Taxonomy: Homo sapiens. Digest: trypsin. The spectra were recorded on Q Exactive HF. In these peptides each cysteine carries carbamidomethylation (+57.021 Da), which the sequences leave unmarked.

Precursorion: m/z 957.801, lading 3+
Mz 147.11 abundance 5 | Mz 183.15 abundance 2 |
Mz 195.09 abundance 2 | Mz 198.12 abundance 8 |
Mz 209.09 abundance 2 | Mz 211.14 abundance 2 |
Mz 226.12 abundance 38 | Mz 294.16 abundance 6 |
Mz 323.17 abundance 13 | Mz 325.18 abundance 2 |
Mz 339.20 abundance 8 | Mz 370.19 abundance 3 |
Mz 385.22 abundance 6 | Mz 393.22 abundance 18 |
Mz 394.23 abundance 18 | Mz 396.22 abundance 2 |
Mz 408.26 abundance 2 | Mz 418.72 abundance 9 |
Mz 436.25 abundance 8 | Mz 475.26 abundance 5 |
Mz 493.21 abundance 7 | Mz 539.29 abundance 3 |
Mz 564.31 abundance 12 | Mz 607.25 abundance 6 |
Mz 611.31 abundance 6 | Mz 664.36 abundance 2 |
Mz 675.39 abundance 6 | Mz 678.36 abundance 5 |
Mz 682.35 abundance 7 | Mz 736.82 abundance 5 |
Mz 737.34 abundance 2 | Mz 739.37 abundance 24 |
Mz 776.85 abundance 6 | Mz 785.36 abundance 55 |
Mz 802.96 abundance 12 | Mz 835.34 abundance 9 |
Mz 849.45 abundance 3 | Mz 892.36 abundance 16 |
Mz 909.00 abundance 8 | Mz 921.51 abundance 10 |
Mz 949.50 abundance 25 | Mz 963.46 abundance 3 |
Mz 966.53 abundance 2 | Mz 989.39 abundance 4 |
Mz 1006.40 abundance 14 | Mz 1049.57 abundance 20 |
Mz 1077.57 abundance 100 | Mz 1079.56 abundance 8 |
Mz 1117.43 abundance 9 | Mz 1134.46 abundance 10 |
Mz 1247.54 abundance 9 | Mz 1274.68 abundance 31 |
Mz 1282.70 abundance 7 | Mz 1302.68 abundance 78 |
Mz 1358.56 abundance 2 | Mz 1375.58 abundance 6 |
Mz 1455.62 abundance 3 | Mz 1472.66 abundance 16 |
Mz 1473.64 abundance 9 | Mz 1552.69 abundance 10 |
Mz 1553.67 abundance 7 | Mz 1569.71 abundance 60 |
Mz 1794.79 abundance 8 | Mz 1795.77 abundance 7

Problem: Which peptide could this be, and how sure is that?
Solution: VERPEAGPLQPQPPQIQNGPMNGCEK
Probability correct: 99%

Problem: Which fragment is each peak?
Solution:
1077.57  b10
1302.68  b12
1569.71  y14
785.36  y14²⁺
226.12  QP internal
1274.68  a12
949.50  b9
739.37  b7
1049.57  a10
892.36  y8
1472.66  y13
1006.40  y9
323.17  PQP internal
921.51  a9
1134.46  y10
1552.69  y14-NH3
1117.43  y10-NH3
1247.54  y11
835.34  y7
418.72  b8²⁺
339.20  PLQ internal
436.25  PLQP internal
198.12  QP-CO internal
493.21  y4
682.35  b6
607.25  y5
776.85  y14-NH3²⁺
385.22  b3
611.31  b5
475.26  b9²⁺
678.36  PPQIQN internal
147.11  y1
989.39  y9-NH3
370.19  b7²⁺
539.29  b10²⁺
1455.62  y13-NH3
183.15  PL-CO internal
396.22  GPLQ internal
211.14  PL internal
1358.56  y12-NH3

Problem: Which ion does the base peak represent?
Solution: m/z 1077.57 represents b10, namely the first 10 residues (VERPEAGPLQ), charge 1+.